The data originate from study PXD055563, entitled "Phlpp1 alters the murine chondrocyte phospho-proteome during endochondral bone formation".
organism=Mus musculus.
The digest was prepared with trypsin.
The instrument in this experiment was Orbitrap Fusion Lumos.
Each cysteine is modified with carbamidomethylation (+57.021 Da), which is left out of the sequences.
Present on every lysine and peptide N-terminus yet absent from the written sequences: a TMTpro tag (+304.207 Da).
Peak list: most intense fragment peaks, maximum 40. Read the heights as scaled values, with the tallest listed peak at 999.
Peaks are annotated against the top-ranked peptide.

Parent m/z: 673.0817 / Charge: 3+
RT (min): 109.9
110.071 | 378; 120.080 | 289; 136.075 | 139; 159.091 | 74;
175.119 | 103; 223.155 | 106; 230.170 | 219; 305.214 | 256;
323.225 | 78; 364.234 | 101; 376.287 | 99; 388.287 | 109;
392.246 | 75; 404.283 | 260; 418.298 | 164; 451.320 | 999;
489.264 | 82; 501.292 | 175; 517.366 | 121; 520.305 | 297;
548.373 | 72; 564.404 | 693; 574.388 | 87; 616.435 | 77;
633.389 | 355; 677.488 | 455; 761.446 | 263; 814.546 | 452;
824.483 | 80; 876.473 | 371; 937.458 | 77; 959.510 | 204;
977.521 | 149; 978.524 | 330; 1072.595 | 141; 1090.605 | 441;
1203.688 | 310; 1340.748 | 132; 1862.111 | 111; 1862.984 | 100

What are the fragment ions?
immonium H 110.071; whole tag 305.214; internal LIH 364.234; b1 392.246; y1 451.320; b2 520.305; y2 564.404; b3 633.389; y3 677.488; b4 761.446; y4 814.546; b5 876.473; b6-H2O 959.510; b6 977.521; b7-H2O 1072.595; b7 1090.605; b8 1203.688; b9 1340.748

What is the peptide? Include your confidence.
SQLQDTLIHLIK
Certainty: 99%

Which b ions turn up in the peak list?
b1, b2, b3, b4, b5, b6, b7, b8 and b9.

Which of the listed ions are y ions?
y1, y2, y3 and y4.

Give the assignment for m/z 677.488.
m/z 677.488 corresponds to y3, i.e. the last 3 residues (LIK), charge 1+.